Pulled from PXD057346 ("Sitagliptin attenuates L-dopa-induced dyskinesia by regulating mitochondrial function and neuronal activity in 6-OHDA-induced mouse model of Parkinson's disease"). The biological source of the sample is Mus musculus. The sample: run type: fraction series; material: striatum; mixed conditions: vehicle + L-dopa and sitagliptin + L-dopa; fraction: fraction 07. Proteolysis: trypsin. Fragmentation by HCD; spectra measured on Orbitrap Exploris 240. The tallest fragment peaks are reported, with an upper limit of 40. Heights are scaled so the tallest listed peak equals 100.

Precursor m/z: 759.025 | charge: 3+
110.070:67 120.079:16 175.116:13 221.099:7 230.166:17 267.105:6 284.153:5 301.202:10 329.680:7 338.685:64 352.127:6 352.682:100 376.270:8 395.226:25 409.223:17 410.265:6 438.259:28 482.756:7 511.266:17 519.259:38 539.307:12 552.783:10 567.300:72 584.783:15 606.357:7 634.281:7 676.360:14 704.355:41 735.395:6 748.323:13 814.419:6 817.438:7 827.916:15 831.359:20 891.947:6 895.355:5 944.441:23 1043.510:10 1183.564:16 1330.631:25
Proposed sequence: (+229.16)-AHEHIFGM(+15.99)VLM(+15.99)NDWSAR, very strong
Modifications: a TMT 6/10/11-plex tag on the N-terminus, oxidation on M8 and oxidation on M11 | Intensity explained: 75% | Cleavages seen: 13 of 16 | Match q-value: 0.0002 | Source protein: Fumarylacetoacetase (Fah, P35505) | Taxon: Mus musculus | Precursor neutral mass: 2274.053 Da | Order taken from the database: V9-L10, W14-A16
Peaks accounted for: imm H at 110.070; imm F at 120.079; y1 at 175.116; intact tag at 230.166; int HE at 267.105; b3++ at 284.153; b1 at 301.202; int FGM(+15.99) at 352.127; b4++ at 352.682; b5++ at 409.223; a2 at 410.265; b2 at 438.259; b6++ at 482.756; b7++ at 511.266; y4 at 519.259; a3 at 539.307; b3 at 567.300; b8++ at 584.783; y5 at 634.281; a4 at 676.360; b4 at 704.355; y6 at 748.323; b5 at 817.438; y7-CH4SO at 831.359; y7 at 895.355; y8-CH4SO at 944.441; y9-CH4SO at 1043.510